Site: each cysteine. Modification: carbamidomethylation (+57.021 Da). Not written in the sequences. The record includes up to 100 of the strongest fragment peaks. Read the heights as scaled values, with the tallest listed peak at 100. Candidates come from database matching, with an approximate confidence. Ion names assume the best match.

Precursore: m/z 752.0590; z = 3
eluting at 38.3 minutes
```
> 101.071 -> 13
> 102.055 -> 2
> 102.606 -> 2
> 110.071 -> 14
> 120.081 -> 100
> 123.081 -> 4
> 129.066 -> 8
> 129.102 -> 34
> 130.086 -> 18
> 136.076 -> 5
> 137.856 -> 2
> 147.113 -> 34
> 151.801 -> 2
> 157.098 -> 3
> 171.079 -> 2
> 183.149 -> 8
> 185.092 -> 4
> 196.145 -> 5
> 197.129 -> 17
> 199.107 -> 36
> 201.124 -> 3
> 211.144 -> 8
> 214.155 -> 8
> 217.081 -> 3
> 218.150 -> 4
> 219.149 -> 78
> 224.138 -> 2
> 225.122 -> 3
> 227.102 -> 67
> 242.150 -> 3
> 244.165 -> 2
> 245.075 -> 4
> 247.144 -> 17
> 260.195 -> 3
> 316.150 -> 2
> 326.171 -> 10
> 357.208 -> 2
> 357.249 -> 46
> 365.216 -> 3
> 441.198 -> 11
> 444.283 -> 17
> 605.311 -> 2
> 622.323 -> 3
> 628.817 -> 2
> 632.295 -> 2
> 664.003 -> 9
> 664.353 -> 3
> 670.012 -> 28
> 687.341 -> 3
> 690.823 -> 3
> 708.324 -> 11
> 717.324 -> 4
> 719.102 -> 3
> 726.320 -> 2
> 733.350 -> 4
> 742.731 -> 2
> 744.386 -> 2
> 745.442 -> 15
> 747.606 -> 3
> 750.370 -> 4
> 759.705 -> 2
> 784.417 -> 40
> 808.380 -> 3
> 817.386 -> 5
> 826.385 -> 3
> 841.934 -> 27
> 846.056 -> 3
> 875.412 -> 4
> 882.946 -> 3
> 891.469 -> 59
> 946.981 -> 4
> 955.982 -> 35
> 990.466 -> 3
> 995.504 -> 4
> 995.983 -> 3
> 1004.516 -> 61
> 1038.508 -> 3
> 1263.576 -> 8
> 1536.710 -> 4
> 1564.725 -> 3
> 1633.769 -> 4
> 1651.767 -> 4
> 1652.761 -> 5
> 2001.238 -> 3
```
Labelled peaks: 147.11 -> y(1); 260.20 -> y(2); 357.25 -> y(3); 444.28 -> y(4); 745.44 -> y(7); 784.42 -> y(14)^2+; 841.93 -> y(15)^2+; 891.47 -> y(16)^2+; 955.98 -> y(17)^2+; 1004.52 -> y(18)^2+; 670.01 -> y(18)^3+; 247.14 -> b(2); 687.34 -> b(6); 129.10 -> y(1)-H2O; 130.09 -> y(1)-NH3; 882.95 -> y(16)-NH3^2+; 946.98 -> y(17)-H2O^2+; 995.50 -> y(18)-H2O^2+; 219.15 -> a(2); 157.10 -> int. SP-CO; 183.15 -> int. PL-CO; 185.09 -> int. SP; 197.13 -> int. VP; 199.11 -> int. PE-CO; 201.12 -> int. LS; 211.14 -> int. PL; 217.08 -> int. DT; 227.10 -> int. PE; 316.15 -> int. VDT; 326.17 -> int. VPE; 441.20 -> int. PEVD; 102.06 -> imm. E; 120.08 -> imm. F
Rank 1: FVPEVDTFTRTTN[Deamidated]STLSPLK (0.99)
PTMs: deamidation on N13
Formula: C101H160N24O34
Share of listed intensity explained: 79%
Taxon: Homo sapiens
Neutral mass: 2253.155 Da

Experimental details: Organism: Homo sapiens. The proteins had been digested by trypsin. Ions fragmented via HCD.